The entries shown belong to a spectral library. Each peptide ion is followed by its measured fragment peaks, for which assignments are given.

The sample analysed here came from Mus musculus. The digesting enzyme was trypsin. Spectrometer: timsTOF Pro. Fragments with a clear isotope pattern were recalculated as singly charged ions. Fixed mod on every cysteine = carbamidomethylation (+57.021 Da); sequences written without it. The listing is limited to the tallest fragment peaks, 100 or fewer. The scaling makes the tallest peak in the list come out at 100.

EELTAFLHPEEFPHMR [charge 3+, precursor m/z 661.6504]
1611.773 100 = y13
1042.476 90 = y8
1510.724 69 = y12
1724.857 57 = y14
1443.761 44
1439.688 43 = y11
1179.532 40 = y9
1542.828 39
1712.939 26
703.341 25
1372.724 17
331.105 12
570.302 12
1872.967 11
540.268 11 = y4
1292.618 11 = y10
1946.917 10
1853.891 9 = y15
683.386 9
398.215 9 = internal FLH
437.200 9
455.211 9 = b4-H2O
444.190 8
1161.508 8
542.299 7
945.424 7 = y7
816.380 7 = y6
508.238 7
543.258 6
1655.916 6
259.091 6 = b2
1593.772 6 = y13-H2O
1058.566 6
1965.919 6
469.253 5 = internal AFLH
1024.455 5 = y8-H2O
1706.843 4 = y14-H2O
831.439 4
1285.683 4
688.350 4
655.387 4
240.096 4
441.257 4
687.337 3 = y5
231.093 3
354.162 3 = b3-H2O
326.170 3
526.248 3 = b5-H2O
433.239 3
331.143 3
411.184 3
480.240 3
655.304 3
1835.893 2 = y15-H2O
1663.868 2
685.329 2
372.176 2 = b3
241.079 2 = b2-H2O
1506.700 2
1439.674 2
798.381 2
1426.744 2
1694.916 2
1835.880 2
655.653 2 = prec-H2O^3+
473.219 2 = b4
929.454 2
1816.849 2
416.193 2
631.341 2
576.292 2
306.157 2 = y2
2533.283 2
1026.443 2
712.391 2
1224.655 2
1621.764 2
638.360 2
824.397 1
566.289 1
763.409 1
552.292 1
1492.722 1 = y12-H2O
936.999 1
1706.827 1
586.336 1
2767.376 1
1163.551 1
2159.128 1
627.306 1
321.162 1
215.138 1 = internal LT
944.518 1
303.148 1
268.166 1
923.465 1 = b8-H2O
919.439 1
274.084 1
738.320 1
1260.584 1
Posterior probability: 99%

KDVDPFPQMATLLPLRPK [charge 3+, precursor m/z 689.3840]
610.404 100 = y5
702.343 68 = b6
723.482 50 = y6
927.459 41 = b8
1008.664 36 = y9
836.571 31 = y7
937.625 27 = y8
1230.584 27 = b11
343.193 24 = b3
609.290 19
674.336 16
873.430 16
226.116 13 = b2-H2O
938.603 11
605.278 11
883.495 11
1707.944 11
388.286 11
1139.720 11
728.360 10
672.833 10
482.299 10
805.463 10
722.327 10
644.694 10
1231.568 10
610.341 10
325.183 10 = b3-H2O
605.795 9
817.428 9
400.703 9
1043.503 9
790.948 9
565.276 9 = b10^2+
359.115 9
815.402 9
625.301 8
428.164 8
865.401 8
544.242 8
456.182 8
467.255 8
681.840 8
840.475 8
874.755 8
495.338 8 = y4-H2O
1289.594 8
784.452 8
800.412 8
432.206 8
899.465 8 = a8
371.262 7
966.420 7
391.139 7
596.321 7
592.796 7
686.395 7
501.272 7
969.020 7
672.320 7 = internal PFPQMA
513.350 7 = y4
533.195 7
246.129 7
330.110 7
1005.443 7
407.150 7
984.448 6
804.417 6
357.158 6 = internal PQM
543.263 6
986.854 6
1068.543 6
555.274 6 = b5
1063.585 6
909.444 6 = b8-H2O
774.370 6
737.395 6
1268.728 6
522.791 6
1154.587 6
1130.564 6
991.639 5 = y9-NH3
939.622 5
469.246 5
427.182 5 = internal DVDP
1059.505 5
1272.746 5
1200.614 5
1050.614 4
1349.773 4
1075.593 4
1213.562 4 = b11-NH3
932.492 4
1365.822 3
1191.590 3
1131.496 3
1160.561 3
1349.540 2
1253.368 2
Posterior probability: 99%